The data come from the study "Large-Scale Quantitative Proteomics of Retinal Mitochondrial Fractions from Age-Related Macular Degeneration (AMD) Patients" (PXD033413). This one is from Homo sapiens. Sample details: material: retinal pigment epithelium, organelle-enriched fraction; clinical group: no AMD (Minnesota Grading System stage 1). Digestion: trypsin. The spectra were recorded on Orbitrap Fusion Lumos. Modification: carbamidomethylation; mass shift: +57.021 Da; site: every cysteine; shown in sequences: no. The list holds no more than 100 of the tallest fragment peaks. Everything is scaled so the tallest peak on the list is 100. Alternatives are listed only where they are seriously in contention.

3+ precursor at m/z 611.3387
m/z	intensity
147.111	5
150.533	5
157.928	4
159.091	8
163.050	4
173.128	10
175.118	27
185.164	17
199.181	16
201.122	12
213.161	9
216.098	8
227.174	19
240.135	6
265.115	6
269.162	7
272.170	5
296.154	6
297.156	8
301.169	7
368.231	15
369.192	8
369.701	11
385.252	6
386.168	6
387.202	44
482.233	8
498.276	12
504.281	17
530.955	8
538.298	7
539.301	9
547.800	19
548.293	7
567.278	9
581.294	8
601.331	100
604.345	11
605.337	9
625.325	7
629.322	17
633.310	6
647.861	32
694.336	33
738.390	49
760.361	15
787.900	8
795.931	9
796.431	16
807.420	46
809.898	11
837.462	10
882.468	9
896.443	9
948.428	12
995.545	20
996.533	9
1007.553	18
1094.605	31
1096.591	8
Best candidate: AGLGS(-18.01)GLSLSGLVHPELSR
Assignment confidence: 0.80
Next best: nothing close
Measured neutral mass: 1830.994 Da
Fragment ions: 175.12 [y1], 504.28 [y4], 601.33 [y5], 301.17 [y5++], 738.39 [y6], 369.70 [y6++], 837.46 [y7], 1007.55 [y9], 547.80 [y10++], 604.35 [y11++], 647.86 [y12++], 795.93 [y16++], 530.96 [y16+++], 538.30 [b7], 625.33 [b8], 882.47 [b11], 995.55 [b12], 1094.61 [b13], 807.42 [b10-H2O], 605.34 [prec-H2O+++], 173.13 [internal LS-CO], 185.16 [internal LV-CO], 201.12 [internal LS], 213.16 [internal LV], 240.14 [internal LGS(-18.01)], 297.16 [internal GLGS(-18.01)], 796.43 [y16++ isotope]